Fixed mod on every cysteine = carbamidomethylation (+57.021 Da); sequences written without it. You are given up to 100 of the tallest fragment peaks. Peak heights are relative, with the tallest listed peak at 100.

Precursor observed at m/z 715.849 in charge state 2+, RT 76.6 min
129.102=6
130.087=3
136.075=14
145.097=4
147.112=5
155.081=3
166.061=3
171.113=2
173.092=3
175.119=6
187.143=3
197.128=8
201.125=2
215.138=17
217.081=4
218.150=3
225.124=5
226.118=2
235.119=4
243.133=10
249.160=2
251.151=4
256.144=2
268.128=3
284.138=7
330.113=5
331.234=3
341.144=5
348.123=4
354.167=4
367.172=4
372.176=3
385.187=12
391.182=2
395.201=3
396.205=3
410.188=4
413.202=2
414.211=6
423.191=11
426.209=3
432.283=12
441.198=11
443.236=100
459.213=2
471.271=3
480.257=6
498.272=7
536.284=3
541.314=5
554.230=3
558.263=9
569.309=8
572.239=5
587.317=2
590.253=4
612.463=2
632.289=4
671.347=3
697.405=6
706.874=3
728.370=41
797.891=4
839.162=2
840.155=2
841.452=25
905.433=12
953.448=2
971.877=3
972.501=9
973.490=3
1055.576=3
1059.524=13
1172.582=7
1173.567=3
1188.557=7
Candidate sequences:
* ELESMIGIDPGNR, 99%
Mods: none
Calculated mass: 1429.6871 Da
Cleavages seen: 9 of 12
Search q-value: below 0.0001
Neutral mass: 1429.683 Da
Residues whose order the peaks leave open: E1-L2, P10-N12
Peak annotations: {"internal PG": 155.081, "internal IG": 171.113, "y1": 175.119, "a2": 215.138, "internal ES": 217.081, "b2-H2O": 225.124, "b2": 243.133, "internal ESM-H2O": 330.113, "internal ESM": 348.123, "b3-H2O": 354.167, "b3": 372.176, "y4-NH3": 426.209, "b4-H2O": 441.198, "y4": 443.236, "b4": 459.213, "y5": 558.263, "b5-H2O": 572.239, "b5": 590.253, "y6": 671.347, "y7": 728.370, "y8": 841.452, "y9": 972.501, "y10": 1059.524}

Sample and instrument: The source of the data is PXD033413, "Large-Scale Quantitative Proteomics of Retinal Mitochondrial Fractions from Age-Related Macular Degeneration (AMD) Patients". Species sampled: Homo sapiens. Sample conditions: material: retinal pigment epithelium, organelle-enriched fraction; clinical group: early AMD (Minnesota Grading System stage 2). Protease for the digest: trypsin. Instrument: Orbitrap Fusion Lumos.